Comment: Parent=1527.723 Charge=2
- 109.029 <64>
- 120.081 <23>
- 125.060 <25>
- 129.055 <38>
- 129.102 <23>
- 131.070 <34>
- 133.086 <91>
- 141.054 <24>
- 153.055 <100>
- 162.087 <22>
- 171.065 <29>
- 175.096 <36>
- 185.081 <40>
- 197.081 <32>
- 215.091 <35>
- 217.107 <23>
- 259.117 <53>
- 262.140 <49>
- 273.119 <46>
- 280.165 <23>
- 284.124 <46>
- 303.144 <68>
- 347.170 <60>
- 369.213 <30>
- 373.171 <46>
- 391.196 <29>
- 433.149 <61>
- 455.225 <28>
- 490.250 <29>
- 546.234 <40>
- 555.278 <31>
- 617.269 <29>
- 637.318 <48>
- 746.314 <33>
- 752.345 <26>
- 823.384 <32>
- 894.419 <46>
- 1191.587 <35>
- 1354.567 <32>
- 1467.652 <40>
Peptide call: (cam)-SQC(cam)LAEIEHDNIPADLPSIAADFVEDK
Assignment confidence: likely
Precursor neutral mass: 3053.431 Da
Matched peaks: [(433.149, "b3"), (262.140, "y2"), (637.318, "y5"), (273.119, "b2"), (284.124, "PAD internal"), (373.171, "y3-H2O"), (894.419, "y8"), (546.234, "b4"), (1467.652, "b12"), (1191.587, "y11"), (746.314, "b6"), (1354.567, "b11"), (823.384, "y7"), (555.278, "PSIAAD internal"), (369.213, "PSIA internal"), (617.269, "b5"), (490.250, "y4"), (752.345, "y6"), (120.081, "immonium F"), (129.102, "y1-H2O")]

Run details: Organism(s): Rattus norvegicus. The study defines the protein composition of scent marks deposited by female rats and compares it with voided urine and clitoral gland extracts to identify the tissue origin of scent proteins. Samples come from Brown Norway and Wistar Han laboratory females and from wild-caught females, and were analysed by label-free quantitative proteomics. Sample conditions: method: nanoLC-MS/MS, data-dependent acquisition, label-free. The protease used was trypsin.